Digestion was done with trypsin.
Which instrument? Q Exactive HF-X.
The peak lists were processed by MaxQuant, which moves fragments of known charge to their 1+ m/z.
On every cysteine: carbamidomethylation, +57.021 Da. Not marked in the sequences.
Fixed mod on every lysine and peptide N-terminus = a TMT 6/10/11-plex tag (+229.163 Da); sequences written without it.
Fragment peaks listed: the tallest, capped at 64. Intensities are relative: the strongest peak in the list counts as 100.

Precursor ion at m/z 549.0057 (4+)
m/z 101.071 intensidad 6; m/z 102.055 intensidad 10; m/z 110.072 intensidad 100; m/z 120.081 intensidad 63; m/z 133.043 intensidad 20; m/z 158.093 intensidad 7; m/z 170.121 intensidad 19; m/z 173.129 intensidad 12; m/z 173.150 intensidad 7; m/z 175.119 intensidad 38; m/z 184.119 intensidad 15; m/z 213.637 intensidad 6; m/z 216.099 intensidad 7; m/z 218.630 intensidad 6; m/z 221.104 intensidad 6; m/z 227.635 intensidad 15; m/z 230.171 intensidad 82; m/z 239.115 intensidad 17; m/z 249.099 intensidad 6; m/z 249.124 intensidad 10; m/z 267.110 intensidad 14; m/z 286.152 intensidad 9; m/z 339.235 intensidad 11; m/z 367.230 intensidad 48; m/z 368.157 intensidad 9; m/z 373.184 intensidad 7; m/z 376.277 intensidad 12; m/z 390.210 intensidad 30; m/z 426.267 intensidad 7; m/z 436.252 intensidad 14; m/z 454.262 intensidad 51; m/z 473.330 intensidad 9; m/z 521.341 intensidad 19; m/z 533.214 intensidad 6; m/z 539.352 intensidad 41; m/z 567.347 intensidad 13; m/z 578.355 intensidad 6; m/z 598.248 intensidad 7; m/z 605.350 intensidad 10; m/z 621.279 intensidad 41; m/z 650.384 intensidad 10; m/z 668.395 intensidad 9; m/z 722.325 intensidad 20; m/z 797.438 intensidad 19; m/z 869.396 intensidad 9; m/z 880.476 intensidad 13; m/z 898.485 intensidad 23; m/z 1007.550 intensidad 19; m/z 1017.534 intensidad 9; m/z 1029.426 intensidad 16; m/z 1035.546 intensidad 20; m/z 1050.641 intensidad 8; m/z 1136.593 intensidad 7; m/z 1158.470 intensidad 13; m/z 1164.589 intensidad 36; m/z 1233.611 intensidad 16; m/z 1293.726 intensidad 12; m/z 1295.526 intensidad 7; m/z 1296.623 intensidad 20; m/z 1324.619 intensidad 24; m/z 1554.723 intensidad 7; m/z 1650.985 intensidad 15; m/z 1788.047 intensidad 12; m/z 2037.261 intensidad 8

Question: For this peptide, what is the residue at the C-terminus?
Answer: Arginine, written R.

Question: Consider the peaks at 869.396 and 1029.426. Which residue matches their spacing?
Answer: Measured gap 160.030 versus residue mass 160.031: a match to cysteine (C) with carbamidomethylation.

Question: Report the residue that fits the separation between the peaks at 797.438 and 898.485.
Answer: The separation is 101.047, consistent with threonine (T) at residue mass 101.048.

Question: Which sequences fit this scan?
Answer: HSITETHECFTACSQR
Match probability: 99%
Not ruled out: -

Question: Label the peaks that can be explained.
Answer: {"175.119": "y(1)", "390.210": "y(3)", "621.279": "y(5)", "722.325": "y(6)", "869.396": "y(7)", "1029.426": "y(8)", "1158.470": "y(9)", "1295.526": "y(10)", "367.230": "b(1)", "184.119": "b(1)++", "454.262": "b(2)", "227.635": "b(2)++", "567.347": "b(3)", "668.395": "b(4)", "797.438": "b(5)", "898.485": "b(6)", "1035.546": "b(7)", "1164.589": "b(8)", "1324.619": "b(9)", "158.093": "y(1)-NH3", "286.152": "y(2)-NH3", "373.184": "y(3)-NH3", "533.214": "y(4)-NH3", "267.110": "y(4)-NH3++", "436.252": "b(2)-H2O", "218.630": "b(2)-H2O++", "650.384": "b(4)-H2O", "880.476": "b(6)-H2O", "1017.534": "b(7)-H2O", "1554.723": "b(11)-H2O", "339.235": "a(1)", "426.267": "a(2)", "539.352": "a(3)", "1007.550": "a(7)", "1136.593": "a(8)", "1296.623": "a(9)", "216.099": "SQ internal", "221.104": "TH-H2O internal", "239.115": "TH internal", "249.124": "FT internal", "368.157": "ETH internal", "101.071": "immonium Q", "102.055": "immonium E", "110.072": "immonium H", "120.081": "immonium F", "133.043": "immonium C(cam)", "230.171": "intact tag"}

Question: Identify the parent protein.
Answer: Mdm2-binding protein (MTBP, Q96DY7), residues 845 to 860.

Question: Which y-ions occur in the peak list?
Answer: y1, y3, y5, y6, y7, y8, y9 and y10.